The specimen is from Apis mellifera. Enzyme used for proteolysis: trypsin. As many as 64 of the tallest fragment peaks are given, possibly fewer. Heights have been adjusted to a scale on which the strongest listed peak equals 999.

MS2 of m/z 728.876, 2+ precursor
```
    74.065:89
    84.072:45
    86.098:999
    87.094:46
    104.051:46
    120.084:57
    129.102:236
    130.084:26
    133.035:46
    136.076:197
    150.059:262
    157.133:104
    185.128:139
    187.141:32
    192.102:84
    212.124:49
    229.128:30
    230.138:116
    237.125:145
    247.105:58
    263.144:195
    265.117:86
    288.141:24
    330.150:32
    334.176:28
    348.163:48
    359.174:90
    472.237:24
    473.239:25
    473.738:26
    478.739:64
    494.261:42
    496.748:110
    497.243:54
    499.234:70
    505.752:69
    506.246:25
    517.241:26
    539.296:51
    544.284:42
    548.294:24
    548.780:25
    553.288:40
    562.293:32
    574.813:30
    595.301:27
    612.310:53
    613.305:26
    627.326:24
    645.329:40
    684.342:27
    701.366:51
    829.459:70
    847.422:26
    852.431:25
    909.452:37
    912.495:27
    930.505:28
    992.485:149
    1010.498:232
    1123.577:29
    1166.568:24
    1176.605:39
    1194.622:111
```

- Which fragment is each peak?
  - 150.059: y1
- 263.144: y2
- 334.176: y3
- 265.117: b2
- 494.261: b4
- 852.431: b7
- 909.452: b8
- 1010.498: b9
- 505.752: b9(2+)
- 1123.577: b10
- 562.293: b10(2+)
- 1194.622: b11
- 247.105: b2-H2O
- 348.163: b3-H2O
- 992.485: b9-H2O
- 496.748: b9-H2O(2+)
- 497.243: b9-NH3(2+)
- 553.288: b10-H2O(2+)
- 1176.605: b11-H2O
- 237.125: a2
- 157.133: internal-LA-CO
- 185.128: internal-LA
- 359.174: internal-PNF
- 517.241: internal-PNFGT
- 86.098: Imm-L/I
- 104.051: Imm-M
- 120.084: Imm-F
- 136.076: Imm-Y
- 506.246: b9(2+) iso1

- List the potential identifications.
  YTTKPNFGTLALM
Probability: 99%
Alternative assignments: none

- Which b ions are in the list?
  b2, b4, b7, b8, b9, b10 and b11.

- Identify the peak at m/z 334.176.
  It is y3 at m/z 334.176: the last 3 residues (ALM), charge 1+.

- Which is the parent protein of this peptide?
  Mitochondrial 2-oxoglutarate/malate carrier protein-like (LOC412424, A0A7M7GM89), residues 86 to 98.

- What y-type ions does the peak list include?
  y1, y2 and y3.